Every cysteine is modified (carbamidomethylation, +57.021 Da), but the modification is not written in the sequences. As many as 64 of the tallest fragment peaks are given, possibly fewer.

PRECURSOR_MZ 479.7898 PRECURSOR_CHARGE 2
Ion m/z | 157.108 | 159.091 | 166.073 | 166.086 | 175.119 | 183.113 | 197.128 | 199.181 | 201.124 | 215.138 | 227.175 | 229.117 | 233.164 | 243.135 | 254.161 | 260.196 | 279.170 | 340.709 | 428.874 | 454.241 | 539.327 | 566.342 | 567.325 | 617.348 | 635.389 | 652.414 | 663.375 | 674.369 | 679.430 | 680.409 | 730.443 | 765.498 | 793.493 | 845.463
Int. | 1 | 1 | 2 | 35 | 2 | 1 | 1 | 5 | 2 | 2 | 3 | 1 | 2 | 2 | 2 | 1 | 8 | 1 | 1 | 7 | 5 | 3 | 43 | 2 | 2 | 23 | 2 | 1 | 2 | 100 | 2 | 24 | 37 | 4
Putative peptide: RPEAILIF
Match confidence: 98%
Runners-up: -
Calculated monoisotopic mass: 957.5648 Da | Precursor error: +0.3 ppm | Intensity explained: 89% | Bonds covered: 5 of 7 | Protein: Bacteriocin (aq_1760, O67639) | Residues: 272-279 | Protein's organism: Aquifex aeolicus
Assignments: {"b6": 680.409, "b5": 567.325, "b7": 793.493, "y1": 166.086, "a7": 765.498, "a6": 652.414, "y2": 279.170, "b4": 454.241, "int(IL-28)": 199.181, "a5": 539.327, "int(IL)": 227.175, "b6-17": 663.375, "b2": 254.161, "b6^2": 340.709}

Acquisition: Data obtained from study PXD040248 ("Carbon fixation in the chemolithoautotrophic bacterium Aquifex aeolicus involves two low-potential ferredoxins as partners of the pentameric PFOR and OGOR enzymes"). The sample material stems from Aquifex aeolicus. The sample: strain: VF5; material: cells; medium: SME mineral medium with thiosulfate under H2/CO2; time: late exponential phase; extract: total protein extract (5% SDS), S-Trap digestion. Cleaved with trypsin. Setup: Q Exactive, HCD.